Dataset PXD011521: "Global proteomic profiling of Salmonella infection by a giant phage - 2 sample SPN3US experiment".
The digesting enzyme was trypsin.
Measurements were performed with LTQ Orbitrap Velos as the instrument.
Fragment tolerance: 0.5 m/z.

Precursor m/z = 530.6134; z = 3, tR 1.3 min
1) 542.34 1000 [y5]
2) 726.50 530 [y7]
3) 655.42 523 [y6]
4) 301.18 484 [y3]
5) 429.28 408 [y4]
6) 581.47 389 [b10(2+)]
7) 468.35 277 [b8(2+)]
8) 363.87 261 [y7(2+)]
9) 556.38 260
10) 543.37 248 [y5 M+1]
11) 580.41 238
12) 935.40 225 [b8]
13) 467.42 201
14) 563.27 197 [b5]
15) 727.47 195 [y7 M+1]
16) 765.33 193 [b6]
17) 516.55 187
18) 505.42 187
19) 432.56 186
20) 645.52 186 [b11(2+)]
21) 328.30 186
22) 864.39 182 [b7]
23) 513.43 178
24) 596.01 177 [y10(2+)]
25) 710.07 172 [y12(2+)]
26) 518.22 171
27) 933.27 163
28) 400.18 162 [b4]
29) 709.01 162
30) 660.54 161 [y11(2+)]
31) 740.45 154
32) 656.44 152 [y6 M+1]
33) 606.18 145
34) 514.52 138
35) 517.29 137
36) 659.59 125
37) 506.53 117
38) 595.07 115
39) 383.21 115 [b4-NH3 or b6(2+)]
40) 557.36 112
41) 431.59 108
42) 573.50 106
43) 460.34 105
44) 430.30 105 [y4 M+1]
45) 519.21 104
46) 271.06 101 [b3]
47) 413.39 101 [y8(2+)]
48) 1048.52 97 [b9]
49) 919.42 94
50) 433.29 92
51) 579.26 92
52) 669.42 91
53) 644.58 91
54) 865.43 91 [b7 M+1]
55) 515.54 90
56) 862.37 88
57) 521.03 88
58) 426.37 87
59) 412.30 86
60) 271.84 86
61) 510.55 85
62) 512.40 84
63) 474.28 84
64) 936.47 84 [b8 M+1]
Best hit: GNVEYW[Oxidation]VALIQPGK
Confidence in the match: moderate